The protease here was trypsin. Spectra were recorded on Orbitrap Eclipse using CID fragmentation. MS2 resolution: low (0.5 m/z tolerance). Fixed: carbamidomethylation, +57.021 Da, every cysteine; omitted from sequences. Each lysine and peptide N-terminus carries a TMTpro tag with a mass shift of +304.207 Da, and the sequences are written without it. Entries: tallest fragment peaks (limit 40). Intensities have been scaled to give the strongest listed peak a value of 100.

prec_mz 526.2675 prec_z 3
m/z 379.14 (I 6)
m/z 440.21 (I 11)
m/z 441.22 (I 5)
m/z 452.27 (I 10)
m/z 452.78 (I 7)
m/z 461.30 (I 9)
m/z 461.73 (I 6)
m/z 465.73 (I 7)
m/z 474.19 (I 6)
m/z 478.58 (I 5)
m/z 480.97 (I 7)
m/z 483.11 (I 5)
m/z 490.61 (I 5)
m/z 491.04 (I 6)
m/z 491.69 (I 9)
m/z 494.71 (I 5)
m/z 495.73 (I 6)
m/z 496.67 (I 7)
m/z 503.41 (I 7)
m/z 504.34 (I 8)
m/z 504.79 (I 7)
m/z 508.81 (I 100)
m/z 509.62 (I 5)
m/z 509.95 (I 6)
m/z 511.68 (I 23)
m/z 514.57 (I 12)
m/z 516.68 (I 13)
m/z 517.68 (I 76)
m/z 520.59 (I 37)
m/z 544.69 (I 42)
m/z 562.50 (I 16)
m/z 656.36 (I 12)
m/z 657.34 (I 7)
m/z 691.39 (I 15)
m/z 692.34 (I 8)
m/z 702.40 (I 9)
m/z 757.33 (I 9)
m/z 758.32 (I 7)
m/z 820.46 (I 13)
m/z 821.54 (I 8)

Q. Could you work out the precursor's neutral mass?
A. 1575.781 Da = 3 × (m/z − 1.00728).

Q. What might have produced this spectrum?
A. VGTEETESGHAR
ID confidence: firm

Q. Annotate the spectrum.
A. 379.14 [y7++], 440.21 [y4+], 452.27 [b6-H2O++], 461.30 [b2+], 516.68 [b7-H2O++], 520.59 [prec-H2O+++], 562.50 [b3+], 656.36 [y6+], 691.39 [b4+], 692.34 [b4+ isotope], 757.33 [y7+], 820.46 [b5+], 821.54 [b5+ isotope]

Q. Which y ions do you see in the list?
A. y4, y6 and y7.

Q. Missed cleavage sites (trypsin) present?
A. None.